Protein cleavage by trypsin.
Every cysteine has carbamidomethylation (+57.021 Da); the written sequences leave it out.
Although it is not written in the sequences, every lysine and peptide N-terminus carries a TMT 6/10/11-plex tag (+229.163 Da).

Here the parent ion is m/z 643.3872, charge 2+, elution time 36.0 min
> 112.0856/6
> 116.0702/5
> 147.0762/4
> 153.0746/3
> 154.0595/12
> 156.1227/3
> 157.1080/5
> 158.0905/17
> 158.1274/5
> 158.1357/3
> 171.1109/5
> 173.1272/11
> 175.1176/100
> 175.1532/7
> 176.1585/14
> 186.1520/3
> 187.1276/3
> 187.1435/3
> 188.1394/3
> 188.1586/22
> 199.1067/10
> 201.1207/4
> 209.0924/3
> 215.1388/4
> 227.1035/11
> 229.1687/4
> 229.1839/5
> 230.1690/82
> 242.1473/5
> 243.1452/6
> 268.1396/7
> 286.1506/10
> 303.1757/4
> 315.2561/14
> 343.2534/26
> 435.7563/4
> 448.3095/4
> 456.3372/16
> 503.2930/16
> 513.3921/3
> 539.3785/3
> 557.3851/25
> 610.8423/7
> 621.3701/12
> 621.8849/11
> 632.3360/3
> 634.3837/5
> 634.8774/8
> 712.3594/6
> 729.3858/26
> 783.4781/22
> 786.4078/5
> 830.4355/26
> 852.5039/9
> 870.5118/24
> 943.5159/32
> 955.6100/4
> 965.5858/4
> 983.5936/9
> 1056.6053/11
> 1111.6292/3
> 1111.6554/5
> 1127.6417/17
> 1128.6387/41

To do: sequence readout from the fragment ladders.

The 2+ precursor at m/z 643.3872 corresponds to a neutral mass of 1284.760 Da.

y ions in order from the C-terminus, measured from water plus a proton (19.018):
y1 175.1176: +156.0998 = R
y2 303.1757: +128.0581 = Q
y4 503.2930: +200.1173 = a gap that may be L/I + S, or T + V (this step gives no order)
y5 632.3360: +129.0430 = E
y6 729.3858: +97.0498 = P
y7 830.4355: +101.0497 = T
y8 943.5159: +113.0804 = L/I
From: last y ion; to: whole peptide (MH+); difference: 342.25 = L/I with the terminal +229.16

b ions, from the N-terminus, starting at a proton (1.007):
b1 343.2534: +342.2461 = L/I with the terminal +229.16
b2 456.3372: +113.0838 = L/I
b3 557.3851: +101.0479 = T
b5 783.4781: +226.0930 = a gap that may be E + P (this step gives no order)
b6 870.5118: +87.0337 = S
b7 983.5936: +113.0818 = L/I
b8 1111.6554: +128.0618 = Q
From the last b ion to the whole peptide (MH+, less water): 156.10 = R

The peptide LITPESLQR is the match, with a theoretical mass of 1284.760 Da. The masses do not tell L from I, so that choice is not read from the ladders.

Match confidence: very high
Peaks accounted for: 112.0856 R-NH3 immonium, 157.1080 y1-H2O, 158.0905 y1-NH3, 171.1109 int(TP-CO), 173.1272 int(SL-CO), 175.1176 y1, 187.1435 int(IT-CO), 199.1067 int(TP), 201.1207 int(SL), 209.0924 int(PE-H2O), 215.1388 int(IT), 227.1035 int(PE), 230.1690 intact tag, 242.1473 int(LQ), 243.1452 y4-H2O++, 286.1506 y2-NH3, 303.1757 y2, 315.2561 a1, 343.2534 b1, 456.3372 b2, 503.2930 y4, 539.3785 b3-H2O, 557.3851 b3, 632.3360 y5, 634.3837 precursor-H2O++, 634.8774 precursor-NH3++, 712.3594 y6-NH3, 729.3858 y6, 783.4781 b5, 830.4355 y7, 852.5039 b6-H2O, 870.5118 b6, 943.5159 y8, 965.5858 b7-H2O, 983.5936 b7, 1111.6554 b8